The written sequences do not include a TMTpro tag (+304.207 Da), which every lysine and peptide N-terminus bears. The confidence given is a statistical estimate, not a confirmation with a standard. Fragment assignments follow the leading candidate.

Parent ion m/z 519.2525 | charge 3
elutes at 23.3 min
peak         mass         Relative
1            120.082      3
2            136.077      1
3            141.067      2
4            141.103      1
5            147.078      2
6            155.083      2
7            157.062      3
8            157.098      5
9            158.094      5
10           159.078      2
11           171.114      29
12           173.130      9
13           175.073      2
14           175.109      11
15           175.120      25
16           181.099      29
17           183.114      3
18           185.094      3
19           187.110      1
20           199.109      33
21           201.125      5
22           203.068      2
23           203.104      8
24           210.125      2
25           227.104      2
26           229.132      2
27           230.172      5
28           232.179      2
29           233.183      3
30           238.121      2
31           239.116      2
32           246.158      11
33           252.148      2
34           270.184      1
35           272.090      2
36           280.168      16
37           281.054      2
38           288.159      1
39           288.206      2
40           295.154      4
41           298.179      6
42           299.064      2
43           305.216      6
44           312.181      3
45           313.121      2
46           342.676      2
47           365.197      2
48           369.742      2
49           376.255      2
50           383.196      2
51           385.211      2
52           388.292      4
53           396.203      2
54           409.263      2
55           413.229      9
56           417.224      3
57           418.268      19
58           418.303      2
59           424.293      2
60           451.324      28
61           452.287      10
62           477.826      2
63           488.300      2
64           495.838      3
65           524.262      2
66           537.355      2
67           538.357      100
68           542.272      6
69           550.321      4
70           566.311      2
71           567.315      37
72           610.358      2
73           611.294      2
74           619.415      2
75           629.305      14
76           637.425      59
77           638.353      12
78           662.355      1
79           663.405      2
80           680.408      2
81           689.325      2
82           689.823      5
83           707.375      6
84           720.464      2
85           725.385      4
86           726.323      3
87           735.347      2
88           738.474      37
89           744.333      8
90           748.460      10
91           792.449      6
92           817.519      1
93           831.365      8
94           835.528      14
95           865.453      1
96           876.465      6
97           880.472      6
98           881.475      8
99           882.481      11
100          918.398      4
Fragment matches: y1 +R at 175.120 | y2 +H at 312.181 | y3 +T at 413.229 | y4 +E at 542.272 | y5 +S at 629.305 | y6 +D at 744.333 | y7 +S at 831.365 | y8 +S at 918.398 | b1 +F at 452.287 | b2 +D at 567.315 | b3 +A at 638.353 | b4 +S at 725.385 | y1-17 at 158.094 | y2-17 at 295.154 | y3-17 at 396.203 | y4-18 at 524.262 | y5-18 at 611.294 | y6-18 at 726.323 | b4-18 at 707.375 | a1 at 424.293 | a3 at 610.358 | imm F at 120.082 | whole tag at 305.216
Leading candidate: FDASSDSETHR, 99%
Modifications: only the fixed ones | Molecular formula: C58[13C]7H99N17[15N]2O25 | Error: +7.8 ppm | Share of listed intensity explained: 23% | Protein match: Centrosomal protein of 97 kDa (Cep97, Q9CZ62) | Species: Mus musculus | Measured neutral mass: 1554.736 Da | Residues the ladder does not order: none
Probably mixed in: ASSIEAR (2+), giving y2 at 246.158 | b3 at 550.321 | y6 at 662.355 | b4 at 663.405 | b5 at 792.449

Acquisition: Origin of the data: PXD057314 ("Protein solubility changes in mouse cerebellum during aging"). The sample is from Mus musculus. Sample details: run type: fraction series; material: cerebellum; fraction: 42. Peptides were generated by digestion with trypsin. Mass spectrometer: Orbitrap Exploris 480. Fragmentation method: HCD.